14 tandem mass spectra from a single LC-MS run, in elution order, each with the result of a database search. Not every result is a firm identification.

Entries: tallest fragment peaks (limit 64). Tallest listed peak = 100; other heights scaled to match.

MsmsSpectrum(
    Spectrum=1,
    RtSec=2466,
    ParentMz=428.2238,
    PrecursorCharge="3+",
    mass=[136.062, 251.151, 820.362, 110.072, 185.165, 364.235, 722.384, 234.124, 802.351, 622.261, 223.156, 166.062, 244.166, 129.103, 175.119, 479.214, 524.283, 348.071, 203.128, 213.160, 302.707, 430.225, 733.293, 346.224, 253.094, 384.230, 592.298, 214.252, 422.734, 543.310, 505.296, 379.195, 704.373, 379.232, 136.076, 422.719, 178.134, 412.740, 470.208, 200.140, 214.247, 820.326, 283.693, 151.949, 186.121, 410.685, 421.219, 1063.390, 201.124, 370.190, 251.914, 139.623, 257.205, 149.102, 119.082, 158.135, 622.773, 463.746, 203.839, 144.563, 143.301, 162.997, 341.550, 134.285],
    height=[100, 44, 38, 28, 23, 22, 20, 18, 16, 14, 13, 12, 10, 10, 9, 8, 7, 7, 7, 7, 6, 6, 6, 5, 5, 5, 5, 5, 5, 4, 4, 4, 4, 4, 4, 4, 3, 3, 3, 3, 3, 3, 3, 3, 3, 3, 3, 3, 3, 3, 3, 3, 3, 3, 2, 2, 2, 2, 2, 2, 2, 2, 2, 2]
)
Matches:
  VILHPTPNS[Phospho]PK (0.99)
Modifications: phosphorylation on S9
Backbone bonds with an ion: 6 of 10
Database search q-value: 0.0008
Identified fragments:
mz,ion
110.072,imm H
129.103,y1-H2O
185.165,a2
213.160,b2
244.166,y2
364.235,int. ILH
410.685,y7^2
430.225,y8-H3PO4^2
470.208,y8-H2O^2
479.214,y8^2
524.283,y5-H3PO4
543.310,y10-H3PO4^2
592.298,y10^2
622.261,y5
722.384,y7-H3PO4
802.351,y7-H2O
820.362,y7

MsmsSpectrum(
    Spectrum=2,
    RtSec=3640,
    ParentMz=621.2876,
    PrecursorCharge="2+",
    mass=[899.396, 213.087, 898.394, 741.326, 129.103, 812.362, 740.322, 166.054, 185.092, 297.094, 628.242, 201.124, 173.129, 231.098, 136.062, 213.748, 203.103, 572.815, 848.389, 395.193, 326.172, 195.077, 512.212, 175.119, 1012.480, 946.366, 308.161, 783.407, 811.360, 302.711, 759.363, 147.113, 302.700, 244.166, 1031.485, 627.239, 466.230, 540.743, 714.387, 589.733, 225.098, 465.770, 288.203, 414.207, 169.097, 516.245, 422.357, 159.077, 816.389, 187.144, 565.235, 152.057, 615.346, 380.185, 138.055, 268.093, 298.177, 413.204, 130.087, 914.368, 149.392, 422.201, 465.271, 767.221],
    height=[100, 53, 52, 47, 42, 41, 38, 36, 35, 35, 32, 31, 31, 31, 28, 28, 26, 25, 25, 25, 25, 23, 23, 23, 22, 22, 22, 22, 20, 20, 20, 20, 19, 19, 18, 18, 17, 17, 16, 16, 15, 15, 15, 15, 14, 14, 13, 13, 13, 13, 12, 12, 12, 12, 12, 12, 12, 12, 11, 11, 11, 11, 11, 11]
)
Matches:
  ETISAIDTS[Phospho]PK (0.75)
  ETISAIDT[Phospho]SPK (0.20)
Identified fragments (first sequence):
mz,ion
129.103,y1-H2O
130.087,y1-NH3
147.113,y1
203.103,a2
213.087,b2-H2O
231.098,b2
244.166,y2
326.172,b3-H2O
413.204,b4-H2O
512.212,y4
627.239,y5
740.322,y6
811.360,y7
898.394,y8

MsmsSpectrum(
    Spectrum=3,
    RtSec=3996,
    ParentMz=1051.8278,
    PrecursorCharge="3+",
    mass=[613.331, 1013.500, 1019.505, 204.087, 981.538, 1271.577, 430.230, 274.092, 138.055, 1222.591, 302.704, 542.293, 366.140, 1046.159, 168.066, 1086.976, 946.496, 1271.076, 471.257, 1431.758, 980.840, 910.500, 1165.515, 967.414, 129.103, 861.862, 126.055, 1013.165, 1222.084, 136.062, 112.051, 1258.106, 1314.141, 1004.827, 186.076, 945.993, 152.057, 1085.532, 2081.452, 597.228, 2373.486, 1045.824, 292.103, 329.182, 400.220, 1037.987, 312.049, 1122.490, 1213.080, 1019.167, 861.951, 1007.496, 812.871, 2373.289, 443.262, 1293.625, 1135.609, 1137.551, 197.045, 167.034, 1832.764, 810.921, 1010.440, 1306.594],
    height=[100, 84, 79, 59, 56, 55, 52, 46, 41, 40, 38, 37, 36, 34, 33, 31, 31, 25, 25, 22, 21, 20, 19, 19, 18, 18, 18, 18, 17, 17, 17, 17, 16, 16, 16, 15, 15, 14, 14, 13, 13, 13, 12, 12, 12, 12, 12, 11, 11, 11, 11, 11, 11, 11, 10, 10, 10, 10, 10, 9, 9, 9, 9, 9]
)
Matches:
  KAEAAAAPTVAPGPAQPGHVS[Phospho]PTPATTS[Phospho]PGEK (0.85)
Modifications: phosphorylation on S21 and phosphorylation on S28
Backbone bonds with an ion: 14 of 31
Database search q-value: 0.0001
Identified fragments:
mz,ion
129.103,y1-H2O
329.182,b3
400.220,b4
430.230,y4
443.262,a5
471.257,b5
542.293,b6
597.228,y5
613.331,b7
812.871,y16-H3PO4^2
861.862,y16^2
861.951,b19^2
910.500,b10
945.993,b21-H3PO4^2
946.496,b21-H3PO4^2 M+1
967.414,y9
981.538,b11
1019.167,parent-H3PO4^3
1037.987,y21-H3PO4^2
1045.824,parent-H2O^3
1046.159,parent-NH3^3
1086.976,y21^2
1122.490,y22^2
1135.609,b13
1165.515,y11
1222.084,y25-H3PO4^2
1222.591,y25-H3PO4^2 M+1
1271.076,y25^2
1271.577,y25^2 M+1
1306.594,y26^2
1431.758,b16
1832.764,y17-H2O

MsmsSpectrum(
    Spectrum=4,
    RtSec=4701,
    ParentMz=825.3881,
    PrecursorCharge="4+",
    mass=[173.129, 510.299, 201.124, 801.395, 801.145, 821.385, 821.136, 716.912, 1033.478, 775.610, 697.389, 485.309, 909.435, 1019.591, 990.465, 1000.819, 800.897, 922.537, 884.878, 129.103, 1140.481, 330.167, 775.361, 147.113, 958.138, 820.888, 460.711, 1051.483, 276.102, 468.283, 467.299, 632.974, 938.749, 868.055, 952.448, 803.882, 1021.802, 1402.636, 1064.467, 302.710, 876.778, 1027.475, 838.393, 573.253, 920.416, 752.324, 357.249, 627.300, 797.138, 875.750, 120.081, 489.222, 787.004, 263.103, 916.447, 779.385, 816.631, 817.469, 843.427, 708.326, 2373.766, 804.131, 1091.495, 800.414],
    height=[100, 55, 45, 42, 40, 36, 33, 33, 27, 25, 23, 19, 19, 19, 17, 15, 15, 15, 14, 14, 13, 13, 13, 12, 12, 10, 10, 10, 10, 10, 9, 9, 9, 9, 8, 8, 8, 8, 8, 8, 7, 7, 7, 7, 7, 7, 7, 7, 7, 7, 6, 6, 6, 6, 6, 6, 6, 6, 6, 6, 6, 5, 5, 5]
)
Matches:
  SLENETLNKEEDC[Carbamidomethyl]HS[Phospho]PTSKPPKPDQPLK (0.98)
Modifications: carbamidomethylation on C13 and phosphorylation on S15
Backbone bonds with an ion: 14 of 27
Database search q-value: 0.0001
Identified fragments:
mz,ion
129.103,y1-H2O
147.113,y1
173.129,a2
201.124,b2
330.167,b3
357.249,y3
467.299,y4-H2O
468.283,y4-NH3
485.309,y4
510.299,y9^2
573.253,b5
632.974,y16^3
697.389,y6
716.912,y13^2
775.361,y26^4
775.610,y26^4 M+1
800.414,y14^2
800.897,parent-H3PO4^4
801.145,parent-H3PO4^4 M+1
801.395,parent-H3PO4^4 M+2
820.888,parent-H2O^4
821.136,parent-NH3^4
821.385,parent-NH3^4 M+1
868.055,b22^3
875.750,y22^3
884.878,b15-H3PO4^2
909.435,y23^3
922.537,y8
938.749,b24^3
952.448,y24^3
990.465,y25^3
1019.591,y9
1033.478,y26^3
1051.483,b27^3
1091.495,b19-H3PO4^2
1140.481,b19^2
1402.636,b12

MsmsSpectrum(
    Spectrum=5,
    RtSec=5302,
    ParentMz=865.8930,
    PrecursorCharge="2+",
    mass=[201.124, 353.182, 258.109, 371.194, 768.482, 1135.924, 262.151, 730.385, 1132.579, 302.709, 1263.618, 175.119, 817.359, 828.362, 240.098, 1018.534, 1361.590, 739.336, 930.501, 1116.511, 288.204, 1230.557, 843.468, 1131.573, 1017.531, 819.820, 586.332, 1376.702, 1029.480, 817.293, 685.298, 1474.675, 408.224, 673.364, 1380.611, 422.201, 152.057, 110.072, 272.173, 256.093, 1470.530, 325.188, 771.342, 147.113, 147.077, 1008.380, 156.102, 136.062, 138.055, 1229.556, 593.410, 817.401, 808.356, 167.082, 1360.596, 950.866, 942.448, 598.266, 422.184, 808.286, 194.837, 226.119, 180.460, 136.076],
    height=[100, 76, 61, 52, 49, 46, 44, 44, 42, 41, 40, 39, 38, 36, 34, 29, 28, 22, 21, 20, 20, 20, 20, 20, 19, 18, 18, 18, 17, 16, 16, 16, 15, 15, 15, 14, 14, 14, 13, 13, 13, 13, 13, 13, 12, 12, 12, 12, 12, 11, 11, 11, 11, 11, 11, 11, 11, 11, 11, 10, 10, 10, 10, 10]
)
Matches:
  EQLMNSSLGSGTAS[Phospho]LR (0.70)
  EQLMNSSLGSGT[Phospho]ASLR (0.30)
Identified fragments (first sequence):
mz,ion
175.119,y1
240.098,b2-H2O
258.109,b2
288.204,y2
353.182,b3-H2O
371.194,b3
586.332,y6-H3PO4
598.266,b5-H2O
673.364,y7-H3PO4
685.298,b6-H2O
730.385,y8-H3PO4
771.342,y7
828.362,y8
843.468,y9-H3PO4
930.501,y10-H3PO4
1017.531,y11-H3PO4
1131.573,y12-H3PO4
1229.556,y12
1360.596,y13

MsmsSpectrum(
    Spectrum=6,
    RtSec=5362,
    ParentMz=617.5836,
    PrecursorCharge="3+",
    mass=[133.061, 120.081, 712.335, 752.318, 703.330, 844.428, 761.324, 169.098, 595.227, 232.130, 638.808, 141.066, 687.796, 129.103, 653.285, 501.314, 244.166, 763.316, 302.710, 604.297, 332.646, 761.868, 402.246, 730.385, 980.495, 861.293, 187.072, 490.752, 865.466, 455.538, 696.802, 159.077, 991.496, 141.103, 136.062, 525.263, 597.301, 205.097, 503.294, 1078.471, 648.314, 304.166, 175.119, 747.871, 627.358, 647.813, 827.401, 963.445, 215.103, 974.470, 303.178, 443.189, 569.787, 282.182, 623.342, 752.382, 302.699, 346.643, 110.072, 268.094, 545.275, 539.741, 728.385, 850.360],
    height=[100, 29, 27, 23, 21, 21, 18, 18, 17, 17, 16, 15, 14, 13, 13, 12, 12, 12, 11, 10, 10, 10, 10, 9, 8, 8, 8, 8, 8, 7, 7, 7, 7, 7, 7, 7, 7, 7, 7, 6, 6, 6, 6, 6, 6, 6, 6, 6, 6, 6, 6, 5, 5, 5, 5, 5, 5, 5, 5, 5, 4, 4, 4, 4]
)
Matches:
  FRIS[Phospho]HELDSAS[Phospho]SEVN (0.85)
  FRIS[Phospho]HELDS[Phospho]ASSEVN (0.10)
  FRIS[Phospho]HELDSASS[Phospho]EVN (0.05)
Modifications: phosphorylation on S4 and phosphorylation on S11
Backbone bonds with an ion: 5 of 14
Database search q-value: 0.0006
Identified fragments (first sequence):
mz,ion
110.072,imm H
120.081,imm F
133.061,y1
215.103,y2-NH3
232.130,y2
490.752,b8-H3PO4^2
539.741,b8^2
569.787,b10-H3PO4^2
623.342,b5-H3PO4
653.285,b11-H3PO4^2
696.802,b12-H3PO4^2
752.382,b6-H3PO4
761.324,b13-H3PO4^2
850.360,b6
865.466,b7-H3PO4
963.445,b7
980.495,b8-H3PO4
1078.471,b8

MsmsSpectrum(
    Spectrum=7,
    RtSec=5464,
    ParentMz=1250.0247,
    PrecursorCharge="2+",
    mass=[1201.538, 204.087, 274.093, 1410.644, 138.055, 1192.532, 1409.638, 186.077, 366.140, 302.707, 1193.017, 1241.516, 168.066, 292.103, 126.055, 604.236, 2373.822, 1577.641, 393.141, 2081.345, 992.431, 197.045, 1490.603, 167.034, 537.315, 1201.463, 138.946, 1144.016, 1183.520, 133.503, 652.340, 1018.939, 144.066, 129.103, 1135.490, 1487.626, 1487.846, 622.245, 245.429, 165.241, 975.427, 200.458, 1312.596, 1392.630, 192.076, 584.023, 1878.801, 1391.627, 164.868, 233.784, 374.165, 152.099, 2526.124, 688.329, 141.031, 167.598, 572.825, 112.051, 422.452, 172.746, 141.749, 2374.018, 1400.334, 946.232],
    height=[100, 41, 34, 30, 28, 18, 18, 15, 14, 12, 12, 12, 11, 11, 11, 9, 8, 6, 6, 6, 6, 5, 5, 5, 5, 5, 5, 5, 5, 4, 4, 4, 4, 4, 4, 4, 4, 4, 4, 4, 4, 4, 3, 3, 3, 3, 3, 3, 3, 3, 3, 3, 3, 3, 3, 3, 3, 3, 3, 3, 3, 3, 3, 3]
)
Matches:
  DYNASASTIS[Phospho]PPSSMEEDKFSR (0.75)
  DYNASAST[Phospho]ISPPSSMEEDKFSR (0.05)
  DYNASAS[Phospho]TISPPSSMEEDKFSR (0.05)
Identified fragments (first sequence):
mz,ion
393.141,b3
537.315,y4
604.236,b6-H2O
622.245,b6
652.340,y5
992.431,b10-H3PO4
1183.520,y21-H2O^2
1192.532,y21^2
1241.516,parent-NH3^2
1312.596,y11
1391.627,y12-H2O
1392.630,y12-NH3
1409.638,y12
1410.644,y12 M+1

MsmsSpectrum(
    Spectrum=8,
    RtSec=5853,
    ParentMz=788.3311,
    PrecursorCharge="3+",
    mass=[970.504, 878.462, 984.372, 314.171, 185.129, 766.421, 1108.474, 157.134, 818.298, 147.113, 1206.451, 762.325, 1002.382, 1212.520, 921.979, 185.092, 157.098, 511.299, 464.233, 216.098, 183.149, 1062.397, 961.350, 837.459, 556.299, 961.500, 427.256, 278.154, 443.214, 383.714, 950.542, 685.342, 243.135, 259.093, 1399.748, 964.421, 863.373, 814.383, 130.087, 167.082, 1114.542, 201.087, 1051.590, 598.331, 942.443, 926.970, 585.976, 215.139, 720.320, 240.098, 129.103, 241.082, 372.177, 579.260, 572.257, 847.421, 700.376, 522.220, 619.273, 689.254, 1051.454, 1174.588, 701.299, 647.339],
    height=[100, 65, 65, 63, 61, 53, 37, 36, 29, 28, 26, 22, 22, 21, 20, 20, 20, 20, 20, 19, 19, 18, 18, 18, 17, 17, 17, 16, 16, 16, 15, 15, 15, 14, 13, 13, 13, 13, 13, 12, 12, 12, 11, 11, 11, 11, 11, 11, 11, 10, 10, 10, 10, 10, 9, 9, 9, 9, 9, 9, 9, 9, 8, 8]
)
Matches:
  IAELEEEQSQGSTTNS[Phospho]DWMK (0.95)
Modifications: phosphorylation on S16
Backbone bonds with an ion: 14 of 19
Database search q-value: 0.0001
Identified fragments:
mz,ion
129.103,y1-H2O
130.087,y1-NH3
147.113,y1
157.134,a2
185.129,b2
278.154,y2
314.171,b3
372.177,int. ELE
427.256,b4
443.214,int. AELE
464.233,y3
556.299,b5
579.260,y4
685.342,b6
762.325,y6-H3PO4
814.383,b7
863.373,y7-H3PO4
942.443,b8
961.350,y7
964.421,y8-H3PO4
1051.454,y9-H3PO4
1062.397,y8
1108.474,y10-H3PO4
1206.451,y10

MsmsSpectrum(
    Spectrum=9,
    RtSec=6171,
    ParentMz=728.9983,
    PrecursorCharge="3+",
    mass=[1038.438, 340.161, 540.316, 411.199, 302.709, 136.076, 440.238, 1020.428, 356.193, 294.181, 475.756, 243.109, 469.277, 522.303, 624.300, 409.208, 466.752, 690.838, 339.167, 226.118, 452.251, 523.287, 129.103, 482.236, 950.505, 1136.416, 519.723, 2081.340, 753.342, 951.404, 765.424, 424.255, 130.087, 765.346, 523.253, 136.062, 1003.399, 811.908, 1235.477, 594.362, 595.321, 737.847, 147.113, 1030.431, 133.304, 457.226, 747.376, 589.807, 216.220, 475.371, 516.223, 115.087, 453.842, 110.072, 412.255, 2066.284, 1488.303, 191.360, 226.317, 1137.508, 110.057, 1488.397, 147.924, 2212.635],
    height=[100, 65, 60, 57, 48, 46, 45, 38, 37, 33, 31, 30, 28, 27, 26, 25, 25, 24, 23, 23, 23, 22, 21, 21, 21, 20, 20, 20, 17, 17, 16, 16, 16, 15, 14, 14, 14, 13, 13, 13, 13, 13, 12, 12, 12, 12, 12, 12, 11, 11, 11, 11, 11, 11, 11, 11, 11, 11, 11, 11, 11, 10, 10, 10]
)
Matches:
  QNLLAPQNAVSS[Phospho]EETNDFK (0.95)
Modifications: phosphorylation on S12
Backbone bonds with an ion: 13 of 18
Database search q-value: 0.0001
Identified fragments:
mz,ion
129.103,y1-H2O
130.087,y1-NH3
147.113,y1
226.118,int. PQ
243.109,b2
294.181,y2
339.167,b3-NH3
340.161,int. PQN
356.193,b3
409.208,y3
411.199,int. APQN
412.255,int. NLLA
452.251,b4-NH3
469.277,b4
519.723,y9-H3PO4^2
522.303,b5-H2O
523.253,y4
523.287,b5-NH3
540.316,b5
624.300,y5
753.342,y6
765.424,b7
950.505,b9
951.404,y8-H3PO4
1038.438,y9-H3PO4
1136.416,y9
1137.508,y10-H3PO4
1235.477,y10

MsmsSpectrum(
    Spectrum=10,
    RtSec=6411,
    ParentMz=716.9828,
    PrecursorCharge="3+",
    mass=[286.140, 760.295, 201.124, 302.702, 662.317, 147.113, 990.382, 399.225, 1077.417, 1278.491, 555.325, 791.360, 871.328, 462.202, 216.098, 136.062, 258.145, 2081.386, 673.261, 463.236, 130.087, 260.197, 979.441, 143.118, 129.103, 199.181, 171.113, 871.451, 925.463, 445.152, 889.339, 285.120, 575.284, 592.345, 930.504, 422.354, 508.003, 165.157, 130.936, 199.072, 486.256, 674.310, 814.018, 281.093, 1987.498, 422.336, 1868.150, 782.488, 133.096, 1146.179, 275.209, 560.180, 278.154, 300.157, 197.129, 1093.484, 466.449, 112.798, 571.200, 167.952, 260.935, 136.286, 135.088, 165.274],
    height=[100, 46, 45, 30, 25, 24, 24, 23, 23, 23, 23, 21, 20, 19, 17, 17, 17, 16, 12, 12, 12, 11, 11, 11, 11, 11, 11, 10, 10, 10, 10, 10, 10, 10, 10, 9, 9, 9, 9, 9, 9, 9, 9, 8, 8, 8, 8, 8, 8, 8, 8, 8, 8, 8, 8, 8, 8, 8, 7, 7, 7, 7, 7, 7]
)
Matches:
  GDIISQSGLSNSTESLDS[Phospho]MK (0.99)
Modifications: phosphorylation on S18
Backbone bonds with an ion: 13 of 19
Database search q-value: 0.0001
Identified fragments:
mz,ion
129.103,y1-H2O
130.087,y1-NH3
143.118,int. GL-CO
147.113,y1
171.113,int. GL
201.124,int. IS
216.098,int. SQ
258.145,a3
278.154,y2
286.140,b3
399.225,b4
445.152,y3
462.202,y4-H3PO4
486.256,b5
560.180,y4
575.284,y5-H3PO4
662.317,y6-H3PO4
673.261,y5
760.295,y6
791.360,y7-H3PO4
871.328,y7-H2O
871.451,b9
889.339,y7
979.441,y9-H3PO4
990.382,y8
1077.417,y9
1093.484,y10-H3PO4
1278.491,y11

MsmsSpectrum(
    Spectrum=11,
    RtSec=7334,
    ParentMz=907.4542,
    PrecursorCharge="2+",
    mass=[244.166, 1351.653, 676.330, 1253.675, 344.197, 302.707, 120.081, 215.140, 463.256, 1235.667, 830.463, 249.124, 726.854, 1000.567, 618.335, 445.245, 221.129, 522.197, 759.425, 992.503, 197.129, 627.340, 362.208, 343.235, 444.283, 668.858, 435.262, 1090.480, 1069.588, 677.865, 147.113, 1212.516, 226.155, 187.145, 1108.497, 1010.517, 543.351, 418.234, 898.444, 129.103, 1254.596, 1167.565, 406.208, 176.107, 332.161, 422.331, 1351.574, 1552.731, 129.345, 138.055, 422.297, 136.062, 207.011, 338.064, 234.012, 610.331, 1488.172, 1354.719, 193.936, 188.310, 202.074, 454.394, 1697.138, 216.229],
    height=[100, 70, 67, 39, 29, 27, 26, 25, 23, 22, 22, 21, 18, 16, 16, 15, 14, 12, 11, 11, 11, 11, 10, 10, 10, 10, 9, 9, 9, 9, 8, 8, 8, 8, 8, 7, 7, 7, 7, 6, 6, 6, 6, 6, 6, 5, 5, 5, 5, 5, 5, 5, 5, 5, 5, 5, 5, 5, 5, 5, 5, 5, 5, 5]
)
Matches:
  ITFTPSS[Phospho]GIASEVTVPK (0.95)
Modifications: phosphorylation on S7
Backbone bonds with an ion: 13 of 16
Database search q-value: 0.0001
Identified fragments:
mz,ion
120.081,imm F
129.103,y1-H2O
147.113,y1
187.145,a2
197.129,b2-H2O
215.140,b2
221.129,int. TF-CO
226.155,y2-H2O
244.166,y2
249.124,int. TF
343.235,y3
344.197,b3-H2O
362.208,b3
435.262,a4
444.283,y4
445.245,b4-H2O
463.256,b4
522.197,int. PSS[Phospho]GI
543.351,y5
627.340,y13-H3PO4^2
676.330,y13^2
677.865,y14-H3PO4^2
726.854,y14^2
759.425,y7
830.463,y8
898.444,parent-H2O^2
1000.567,y10
1069.588,y11-H3PO4
1167.565,y11
1253.675,y13-H3PO4
1254.596,y12
1351.653,y13
1354.719,y14-H3PO4
1552.731,b15-H2O

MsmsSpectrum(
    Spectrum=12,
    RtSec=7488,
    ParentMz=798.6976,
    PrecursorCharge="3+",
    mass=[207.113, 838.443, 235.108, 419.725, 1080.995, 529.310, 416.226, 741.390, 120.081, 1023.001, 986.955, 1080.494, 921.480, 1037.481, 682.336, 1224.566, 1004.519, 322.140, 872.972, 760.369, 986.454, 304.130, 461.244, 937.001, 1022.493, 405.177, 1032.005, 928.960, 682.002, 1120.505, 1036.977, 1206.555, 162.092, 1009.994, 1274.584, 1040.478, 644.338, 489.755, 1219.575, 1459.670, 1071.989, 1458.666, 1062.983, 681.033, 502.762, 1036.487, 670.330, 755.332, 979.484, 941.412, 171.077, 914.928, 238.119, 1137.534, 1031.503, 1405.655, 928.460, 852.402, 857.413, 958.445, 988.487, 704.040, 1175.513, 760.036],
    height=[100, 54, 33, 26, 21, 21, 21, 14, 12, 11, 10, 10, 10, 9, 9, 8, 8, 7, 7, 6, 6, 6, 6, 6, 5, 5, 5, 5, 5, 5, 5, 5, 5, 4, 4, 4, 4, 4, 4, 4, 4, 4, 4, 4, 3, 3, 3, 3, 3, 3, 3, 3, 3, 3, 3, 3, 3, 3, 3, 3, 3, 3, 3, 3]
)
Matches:
  SFSTGSDLGHWVTT[Phospho]PPDIPGSR (0.98)
Modifications: phosphorylation on T14
Backbone bonds with an ion: 11 of 21
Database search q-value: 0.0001
Identified fragments:
mz,ion
120.081,imm F
207.113,a2
235.108,b2
304.130,b3-H2O
322.140,b3
405.177,b4-H2O
416.226,y4
419.725,y8^2
461.244,y9-H3PO4^2
529.310,y5
644.338,y6
741.390,y7
838.443,y8
921.480,y9-H3PO4
986.454,y18^2
986.955,y18^2 M+1
1031.503,y20-H3PO4^2
1032.005,y20-H3PO4^2 M+1
1036.977,y19^2
1037.481,y19^2 M+1
1071.989,y20-NH3^2
1080.494,y20^2
1080.995,y20^2 M+1
1120.505,y10
1175.513,b11
1219.575,y11
1274.584,b12
1405.655,y12
1458.666,b14-H3PO4
1459.670,b14-H3PO4 M+1

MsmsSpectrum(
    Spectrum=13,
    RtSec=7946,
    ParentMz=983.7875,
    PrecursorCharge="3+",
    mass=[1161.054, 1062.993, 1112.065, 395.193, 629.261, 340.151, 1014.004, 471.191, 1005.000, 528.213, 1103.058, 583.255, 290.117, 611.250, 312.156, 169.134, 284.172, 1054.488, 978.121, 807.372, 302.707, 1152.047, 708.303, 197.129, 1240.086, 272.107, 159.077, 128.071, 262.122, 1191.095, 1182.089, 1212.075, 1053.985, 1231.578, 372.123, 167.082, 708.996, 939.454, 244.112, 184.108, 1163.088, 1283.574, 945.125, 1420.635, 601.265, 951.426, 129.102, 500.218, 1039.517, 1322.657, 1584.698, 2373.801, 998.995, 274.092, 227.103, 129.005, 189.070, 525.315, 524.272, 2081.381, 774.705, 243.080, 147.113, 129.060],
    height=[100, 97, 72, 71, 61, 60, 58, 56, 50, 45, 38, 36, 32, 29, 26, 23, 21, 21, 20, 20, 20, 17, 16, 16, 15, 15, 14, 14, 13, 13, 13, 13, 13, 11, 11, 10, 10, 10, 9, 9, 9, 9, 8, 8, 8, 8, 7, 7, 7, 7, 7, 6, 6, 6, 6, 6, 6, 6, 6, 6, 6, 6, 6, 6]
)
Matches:
  [Gln->pyro-Glu]-QDIMGTPVPETTLYHTFQQSS[Phospho]LQHK (0.50)
  [Gln->pyro-Glu]-QDIMGTPVPETTLYHTFQQS[Phospho]SLQHK (0.35)
Identified fragments (first sequence):
mz,ion
129.102,y1-H2O
147.113,y1
159.077,int. GT
169.134,int. PV-CO
189.070,int. MG
197.129,int. PV
227.103,int. PE
272.107,int. MGT-H2O
284.172,y2
290.117,int. MGT
312.156,a3
340.151,b3
471.191,b4
500.218,a5
524.272,int. PVPET
525.315,y4
528.213,b5
583.255,y9-NH3^2
601.265,a6
611.250,b6-H2O
629.261,b6
708.303,b7-H2O
807.372,b8-H2O
978.121,parent-NH3^3
1014.004,y17-H3PO4^2
1053.985,y17-H2O^2
1054.488,y17-NH3^2
1062.993,y17^2
1112.065,y19-H3PO4^2
1152.047,y19-H2O^2
1161.054,y19^2
1191.095,y21-H3PO4^2
1231.578,y21-NH3^2
1240.086,y21^2
1283.574,y10
1322.657,y11-H3PO4
1420.635,y11

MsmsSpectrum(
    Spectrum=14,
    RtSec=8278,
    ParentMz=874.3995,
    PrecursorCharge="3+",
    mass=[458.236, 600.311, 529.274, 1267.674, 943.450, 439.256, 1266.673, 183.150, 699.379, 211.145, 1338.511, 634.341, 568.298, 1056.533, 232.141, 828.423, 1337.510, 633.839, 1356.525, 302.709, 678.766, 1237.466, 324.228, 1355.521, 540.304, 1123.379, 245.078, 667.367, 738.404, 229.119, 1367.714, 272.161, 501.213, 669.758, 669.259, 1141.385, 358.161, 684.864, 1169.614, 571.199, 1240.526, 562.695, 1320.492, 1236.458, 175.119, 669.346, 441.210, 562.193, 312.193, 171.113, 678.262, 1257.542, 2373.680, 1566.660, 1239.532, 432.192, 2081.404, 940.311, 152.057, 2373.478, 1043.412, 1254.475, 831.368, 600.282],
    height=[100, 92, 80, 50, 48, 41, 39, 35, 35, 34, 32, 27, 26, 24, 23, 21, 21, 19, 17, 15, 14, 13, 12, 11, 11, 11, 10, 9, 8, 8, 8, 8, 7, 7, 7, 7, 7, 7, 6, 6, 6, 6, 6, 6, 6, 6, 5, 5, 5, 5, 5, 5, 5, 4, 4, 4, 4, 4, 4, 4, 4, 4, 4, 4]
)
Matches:
  TGLC[Carbamidomethyl]S[Phospho]PEDNSLTPLLDEVAAPEGR (0.99)
Modifications: carbamidomethylation on C4 and phosphorylation on S5
Backbone bonds with an ion: 16 of 23
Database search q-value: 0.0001
Identified fragments:
mz,ion
171.113,int. GL
175.119,y1
183.150,int. PL-CO
211.145,int. PL
229.119,int. LD
232.141,y2
245.078,int. ED
272.161,b3
312.193,int. LTP
324.228,int. PLL
358.161,int. LDE
432.192,b4
439.256,int. PLLD
441.210,y4-NH3
458.236,y4
501.213,b5-H3PO4
529.274,y5
568.298,int. PLLDE
600.311,y6
633.839,y12^2
634.341,y12^2 M+1
667.367,int. PLLDEV
699.379,y7
828.423,y8
940.311,b8
943.450,y9
1043.412,b10-H3PO4
1056.533,y10
1123.379,b10-H2O
1141.385,b10
1169.614,y11
1236.458,b11-H2O
1254.475,b11
1257.542,b12-H3PO4
1266.673,y12
1267.674,y12 M+1
1337.510,b12-H2O
1338.511,b12-H2O M+1
1355.521,b12
1356.525,b12 M+1
1367.714,y13

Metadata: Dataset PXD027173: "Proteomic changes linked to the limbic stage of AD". Material from Homo sapiens was analysed. Cryostat sections lysed in SDS/DTT, alkylated, ethanol precipitated; lysines chemically acetylated with NAS-d3 for global/acetylome, or Fe(III)-IMAC phosphopeptide enrichment; tryptic digestion; nanoLC C18 on Q Exactive HF-X, top20 or top15 DDA. Sample details: material: brain tissue, hippocampal formation; clinical group: Alzheimer's disease (Braak stage III-IV); extract: Fe(III)-IMAC phosphopeptide enrichment. Digest: trypsin. How were the ions fragmented? By HCD.